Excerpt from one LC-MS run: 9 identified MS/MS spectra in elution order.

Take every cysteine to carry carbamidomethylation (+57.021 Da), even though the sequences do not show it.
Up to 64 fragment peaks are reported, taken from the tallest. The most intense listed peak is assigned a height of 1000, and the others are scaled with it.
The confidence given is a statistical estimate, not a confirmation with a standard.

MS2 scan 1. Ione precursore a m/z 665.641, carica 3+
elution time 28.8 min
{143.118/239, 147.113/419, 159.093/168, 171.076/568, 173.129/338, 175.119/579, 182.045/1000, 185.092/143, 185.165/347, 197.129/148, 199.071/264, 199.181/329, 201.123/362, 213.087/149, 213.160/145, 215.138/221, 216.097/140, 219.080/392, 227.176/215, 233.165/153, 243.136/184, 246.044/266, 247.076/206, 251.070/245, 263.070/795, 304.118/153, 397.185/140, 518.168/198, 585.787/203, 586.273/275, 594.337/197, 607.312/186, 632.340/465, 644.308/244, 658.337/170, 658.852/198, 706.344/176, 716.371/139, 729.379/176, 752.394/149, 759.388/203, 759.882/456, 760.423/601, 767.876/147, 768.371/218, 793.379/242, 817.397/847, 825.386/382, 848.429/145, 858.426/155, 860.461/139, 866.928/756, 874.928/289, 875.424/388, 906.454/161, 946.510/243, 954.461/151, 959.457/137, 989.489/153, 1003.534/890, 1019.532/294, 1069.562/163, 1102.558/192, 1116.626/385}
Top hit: DM(ox)VDSDEALGWKNEITR (very high, 99%)
Share of listed intensity explained: 35%; Backbone bonds with an ion: 11 of 16
Assignments: 159.093 immonium W; 175.119 y1; 199.071 b2-CH4SO; 263.070 b2; 594.337 y10++; 632.340 y5; 644.308 precursor-CH4SO+++; 658.852 y11++; 716.371 y12++; 759.882 y13++; 817.397 y14++; 866.928 y15++; 946.510 y7; 1003.534 y8; 1116.626 y9

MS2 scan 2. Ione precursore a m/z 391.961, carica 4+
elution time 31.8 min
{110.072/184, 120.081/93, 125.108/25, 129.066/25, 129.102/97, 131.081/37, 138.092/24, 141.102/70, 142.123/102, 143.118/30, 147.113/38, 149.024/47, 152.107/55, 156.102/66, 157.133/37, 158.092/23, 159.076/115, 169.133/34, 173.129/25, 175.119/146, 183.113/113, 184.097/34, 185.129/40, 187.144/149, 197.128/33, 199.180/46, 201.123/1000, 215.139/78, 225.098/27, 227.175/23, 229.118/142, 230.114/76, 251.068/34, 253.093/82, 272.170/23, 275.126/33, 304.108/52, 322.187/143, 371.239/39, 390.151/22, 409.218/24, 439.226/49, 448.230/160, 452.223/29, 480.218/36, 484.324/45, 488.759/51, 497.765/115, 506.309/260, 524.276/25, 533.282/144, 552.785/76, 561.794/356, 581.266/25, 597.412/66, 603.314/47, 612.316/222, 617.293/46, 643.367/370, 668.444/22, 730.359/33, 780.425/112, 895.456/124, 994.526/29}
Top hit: DLLTGAVDHHIAFR (very high, 99%)
Share of listed intensity explained: 79%; Backbone bonds with an ion: 11 of 13
Assignments: 110.072 immonium H; 120.081 immonium F; 129.066 internal GA; 131.081 internal TG-CO; 157.133 internal IA-CO; 158.092 y1-NH3; 159.076 internal TG; 175.119 y1; 185.129 internal IA; 187.144 internal LT-CO; 197.128 internal LT-H2O; 199.180 internal LL-CO; 201.123 a2; 215.139 internal LT; 225.098 internal DH-CO; 227.175 internal LL; 229.118 b2; 230.114 internal TGA; 253.093 internal DH; 275.126 internal HH; 322.187 y2; 390.151 internal DHH; 439.226 y7-H2O++; 448.230 y7++; 488.759 y8-H2O++; 497.765 y8++; 506.309 y4; 524.276 y9-H2O++; 533.282 y9++; 552.785 y10-H2O++; 561.794 y10++; 603.314 y11-H2O++; 612.316 y11++; 643.367 y5; 780.425 y6; 895.456 y7; 994.526 y8

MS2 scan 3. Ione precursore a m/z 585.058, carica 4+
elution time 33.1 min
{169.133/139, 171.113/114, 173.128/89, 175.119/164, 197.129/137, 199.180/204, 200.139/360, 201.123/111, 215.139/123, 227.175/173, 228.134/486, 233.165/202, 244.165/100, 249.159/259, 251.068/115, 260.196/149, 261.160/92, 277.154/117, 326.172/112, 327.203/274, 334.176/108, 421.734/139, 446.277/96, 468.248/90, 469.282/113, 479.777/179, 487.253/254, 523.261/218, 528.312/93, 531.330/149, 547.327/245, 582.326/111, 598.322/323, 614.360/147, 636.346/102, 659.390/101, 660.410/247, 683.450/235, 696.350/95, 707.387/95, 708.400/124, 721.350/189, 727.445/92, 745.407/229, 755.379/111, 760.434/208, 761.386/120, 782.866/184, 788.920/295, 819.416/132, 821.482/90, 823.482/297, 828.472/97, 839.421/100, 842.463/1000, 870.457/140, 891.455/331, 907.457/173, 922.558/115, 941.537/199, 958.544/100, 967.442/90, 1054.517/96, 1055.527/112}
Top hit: SGKPVEYSGGRTESEIITWLK (high, 90%)
Share of listed intensity explained: 20%; Backbone bonds with an ion: 9 of 20
Assignments: 260.196 y2; 446.277 y3; 469.282 b5; 547.327 y4; 598.322 b6; 660.410 y5; 745.407 y13++; 761.386 b7; 782.866 b15++; 788.920 y14++; 839.421 b16++; 870.457 y15++

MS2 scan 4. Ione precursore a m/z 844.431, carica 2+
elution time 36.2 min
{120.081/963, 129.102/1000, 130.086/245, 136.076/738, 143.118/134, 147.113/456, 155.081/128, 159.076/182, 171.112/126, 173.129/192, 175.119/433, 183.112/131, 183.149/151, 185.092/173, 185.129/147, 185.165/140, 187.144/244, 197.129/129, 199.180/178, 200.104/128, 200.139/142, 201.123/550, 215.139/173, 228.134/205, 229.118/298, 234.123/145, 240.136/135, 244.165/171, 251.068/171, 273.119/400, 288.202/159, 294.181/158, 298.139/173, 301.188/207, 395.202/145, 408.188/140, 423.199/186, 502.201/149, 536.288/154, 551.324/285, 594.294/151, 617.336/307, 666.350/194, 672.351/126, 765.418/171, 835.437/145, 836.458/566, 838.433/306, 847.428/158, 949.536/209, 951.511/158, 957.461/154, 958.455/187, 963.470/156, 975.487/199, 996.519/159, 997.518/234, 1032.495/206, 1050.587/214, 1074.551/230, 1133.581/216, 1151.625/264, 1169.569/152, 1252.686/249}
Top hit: TGNYTTTIAVDGSLFK (very high, 99%)
Share of listed intensity explained: 42%; Backbone bonds with an ion: 12 of 15
Assignments: 120.081 immonium F; 129.102 y1-H2O; 130.086 y1-NH3; 136.076 immonium Y; 147.113 y1; 159.076 b2; 273.119 b3; 294.181 y2; 551.324 y5; 666.350 y6; 765.418 y7; 835.437 precursor-H2O++; 836.458 y8; 949.536 y9; 1050.587 y10; 1151.625 y11; 1252.686 y12
Likely co-fragmented peptide: IGDHITGGDLFGIVHENTLLNHR, charge 3, m/z 843.43; its peaks: 171.112 b2; 175.119 y1; 423.199 b4; 536.288 b5; 996.519 y8; 1133.581 y9

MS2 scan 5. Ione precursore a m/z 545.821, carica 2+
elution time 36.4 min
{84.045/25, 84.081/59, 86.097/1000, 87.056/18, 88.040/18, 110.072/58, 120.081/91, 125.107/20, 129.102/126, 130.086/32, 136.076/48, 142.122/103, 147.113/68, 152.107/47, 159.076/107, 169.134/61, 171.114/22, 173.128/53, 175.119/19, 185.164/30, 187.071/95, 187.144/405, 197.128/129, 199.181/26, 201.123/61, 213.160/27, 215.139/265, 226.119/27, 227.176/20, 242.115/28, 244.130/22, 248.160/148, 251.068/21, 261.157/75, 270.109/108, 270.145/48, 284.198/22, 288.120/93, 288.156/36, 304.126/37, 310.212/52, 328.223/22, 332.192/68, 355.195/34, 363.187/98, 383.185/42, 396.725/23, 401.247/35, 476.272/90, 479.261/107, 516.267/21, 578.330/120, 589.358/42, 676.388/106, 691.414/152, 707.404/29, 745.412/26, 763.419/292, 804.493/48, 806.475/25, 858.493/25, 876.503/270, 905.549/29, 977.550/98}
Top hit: LTLSSLIDTK (very high, 99%)
Share of listed intensity explained: 65%; Backbone bonds with an ion: 9 of 9
Assignments: 84.081 immonium K-NH3; 86.097 immonium L/I; 88.040 immonium D; 129.102 y1-H2O; 130.086 y1-NH3; 147.113 y1; 173.128 internal LS-CO; 187.144 a2; 197.128 b2-H2O; 199.181 internal LI-CO; 201.123 internal LS; 215.139 b2; 227.176 internal LI; 248.160 y2; 270.145 internal LSS-H2O; 288.156 internal LSS; 310.212 b3-H2O; 328.223 b3; 363.187 y3; 476.272 y4; 589.358 y5; 676.388 y6; 745.412 y7-H2O; 763.419 y7; 858.493 y8-H2O; 876.503 y8; 977.550 y9
Likely co-fragmented peptide: DATLLVFANK, charge 2, m/z 546.31; its peaks: 187.071 b2; 261.157 y2; 288.120 b3; 332.192 y3; 479.261 y4; 578.330 y5; 691.414 y6; 804.493 y7; 905.549 y8

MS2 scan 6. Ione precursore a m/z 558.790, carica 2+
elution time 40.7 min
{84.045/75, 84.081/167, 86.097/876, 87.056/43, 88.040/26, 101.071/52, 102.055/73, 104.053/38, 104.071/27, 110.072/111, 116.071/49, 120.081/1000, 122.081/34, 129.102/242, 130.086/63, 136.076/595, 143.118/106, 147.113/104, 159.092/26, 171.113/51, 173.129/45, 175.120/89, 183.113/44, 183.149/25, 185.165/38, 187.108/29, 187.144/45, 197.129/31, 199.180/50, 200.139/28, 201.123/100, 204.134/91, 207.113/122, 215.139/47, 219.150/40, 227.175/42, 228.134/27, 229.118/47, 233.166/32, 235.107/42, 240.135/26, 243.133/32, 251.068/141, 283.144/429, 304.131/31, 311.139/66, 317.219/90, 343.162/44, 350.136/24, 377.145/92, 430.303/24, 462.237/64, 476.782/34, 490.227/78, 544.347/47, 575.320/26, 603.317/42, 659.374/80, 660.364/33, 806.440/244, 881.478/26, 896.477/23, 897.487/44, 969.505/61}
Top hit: FYFDNLLGK (very high, 99%)
Share of listed intensity explained: 73%; Backbone bonds with an ion: 8 of 8
Assignments: 84.081 immonium K-NH3; 86.097 immonium L/I; 87.056 immonium N; 88.040 immonium D; 120.081 immonium F; 129.102 y1-H2O; 130.086 y1-NH3; 136.076 immonium Y; 143.118 internal LG-CO; 147.113 y1; 171.113 internal LG; 187.108 y2-NH3; 199.180 internal LL-CO; 200.139 internal NL-CO; 204.134 y2; 227.175 internal LL; 228.134 internal NL; 283.144 a2; 311.139 b2; 317.219 y3; 343.162 internal DNL; 377.145 internal FDN; 430.303 y4; 490.227 internal FDNL; 544.347 y5; 659.374 y6; 806.440 y7; 969.505 y8

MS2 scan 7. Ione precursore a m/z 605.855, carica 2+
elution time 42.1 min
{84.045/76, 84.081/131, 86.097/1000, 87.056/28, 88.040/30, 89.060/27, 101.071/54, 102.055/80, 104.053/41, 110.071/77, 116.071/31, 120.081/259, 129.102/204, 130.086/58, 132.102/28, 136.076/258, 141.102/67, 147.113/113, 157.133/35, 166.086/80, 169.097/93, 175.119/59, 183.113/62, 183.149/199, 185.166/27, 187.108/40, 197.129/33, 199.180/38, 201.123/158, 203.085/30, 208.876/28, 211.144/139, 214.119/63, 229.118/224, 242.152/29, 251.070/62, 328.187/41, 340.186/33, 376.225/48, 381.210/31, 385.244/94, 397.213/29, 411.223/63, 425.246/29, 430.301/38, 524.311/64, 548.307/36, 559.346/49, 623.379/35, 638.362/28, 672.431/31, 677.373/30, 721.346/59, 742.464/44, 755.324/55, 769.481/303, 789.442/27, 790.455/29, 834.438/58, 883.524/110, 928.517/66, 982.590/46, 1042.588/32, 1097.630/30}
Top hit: LDVNPIEALVK (very high, 99%)
Share of listed intensity explained: 64%; Backbone bonds with an ion: 8 of 10
Assignments: 84.045 immonium E-H2O; 84.081 immonium K-NH3; 86.097 immonium L/I; 87.056 immonium N; 88.040 immonium D; 102.055 immonium E; 129.102 y1-H2O; 130.086 y1-NH3; 147.113 y1; 183.149 internal PI-CO; 201.123 a2; 211.144 internal PI; 214.119 internal VN; 229.118 b2; 328.187 b3; 340.186 internal PIE; 385.244 y7++; 411.223 internal PIEA; 430.301 y4; 524.311 internal PIEAL; 559.346 y5; 623.379 internal PIEALV; 672.431 y6; 769.481 y7; 834.438 b8-H2O; 883.524 y8; 982.590 y9; 1097.630 y10

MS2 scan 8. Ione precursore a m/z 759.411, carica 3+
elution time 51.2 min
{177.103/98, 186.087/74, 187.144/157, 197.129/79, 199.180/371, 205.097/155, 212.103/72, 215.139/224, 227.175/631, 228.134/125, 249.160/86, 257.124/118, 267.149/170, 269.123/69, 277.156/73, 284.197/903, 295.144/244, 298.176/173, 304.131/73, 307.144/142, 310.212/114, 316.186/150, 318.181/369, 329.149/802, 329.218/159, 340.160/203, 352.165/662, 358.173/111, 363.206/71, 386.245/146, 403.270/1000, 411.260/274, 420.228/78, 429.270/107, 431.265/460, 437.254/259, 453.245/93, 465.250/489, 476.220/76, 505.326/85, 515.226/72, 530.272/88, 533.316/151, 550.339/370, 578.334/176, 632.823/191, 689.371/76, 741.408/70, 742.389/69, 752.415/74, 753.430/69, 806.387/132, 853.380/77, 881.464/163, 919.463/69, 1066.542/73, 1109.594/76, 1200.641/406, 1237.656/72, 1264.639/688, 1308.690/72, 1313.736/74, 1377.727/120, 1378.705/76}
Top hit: AGQTITLTIIPTFIFEHM(ox)VK (high, 90%)
Share of listed intensity explained: 20%; Backbone bonds with an ion: 8 of 19
Assignments: 257.124 b3; 329.218 y3-CH4SO; 340.160 b4-H2O; 358.173 b4; 453.245 b5-H2O; 530.272 y4; 632.823 y10++; 689.371 y11++; 742.389 y6-CH4SO; 806.387 y6; 919.463 y7; 1066.542 y8; 1200.641 y10-CH4SO; 1264.639 y10; 1377.727 y11

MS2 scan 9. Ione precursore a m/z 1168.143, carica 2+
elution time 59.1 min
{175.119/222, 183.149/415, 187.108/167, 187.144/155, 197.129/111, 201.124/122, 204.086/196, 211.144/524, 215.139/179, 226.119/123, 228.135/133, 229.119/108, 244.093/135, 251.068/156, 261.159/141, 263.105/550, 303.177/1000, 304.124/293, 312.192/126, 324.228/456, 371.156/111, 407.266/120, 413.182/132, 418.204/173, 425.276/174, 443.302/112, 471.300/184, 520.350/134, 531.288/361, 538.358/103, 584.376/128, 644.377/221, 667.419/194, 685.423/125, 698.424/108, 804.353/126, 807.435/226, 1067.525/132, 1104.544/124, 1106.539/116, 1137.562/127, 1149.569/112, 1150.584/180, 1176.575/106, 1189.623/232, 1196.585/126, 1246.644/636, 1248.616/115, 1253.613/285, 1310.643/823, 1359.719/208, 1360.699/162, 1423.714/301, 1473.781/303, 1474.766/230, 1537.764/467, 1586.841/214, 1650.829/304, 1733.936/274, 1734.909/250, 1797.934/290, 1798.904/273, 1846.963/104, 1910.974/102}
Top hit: TLPILFLNLGGEM(ox)LYILDQR (very high, 99%)
Share of listed intensity explained: 66%; Backbone bonds with an ion: 16 of 19
Assignments: 175.119 y1; 183.149 internal LP-CO; 187.144 a2; 197.129 b2-H2O; 201.124 internal LD-CO; 211.144 internal LP; 215.139 b2; 228.135 internal LN; 229.119 internal LD; 244.093 internal DQ; 261.159 internal LF; 303.177 y2; 312.192 b3; 324.228 internal LPI; 407.266 b4-H2O; 418.204 y3; 425.276 b4; 520.350 b5-H2O; 531.288 y4; 538.358 b5; 584.376 internal PILFL; 644.377 y5; 667.419 b6-H2O; 685.423 b6; 698.424 internal PILFLN; 807.435 y6; 1189.623 y10-CH4SO; 1196.585 y9; 1246.644 y11-CH4SO; 1253.613 y10; 1310.643 y11; 1359.719 y12-CH4SO; 1423.714 y12; 1537.764 y13; 1650.829 y14; 1797.934 y15; 1910.974 y16

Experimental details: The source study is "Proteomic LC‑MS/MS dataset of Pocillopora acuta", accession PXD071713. Source species: Pocillopora acuta. Sample conditions: material: whole larvae (pool of 10); time: planula larva. The protease here was trypsin. The instrument was Q Exactive HF, and the fragmentation method was HCD.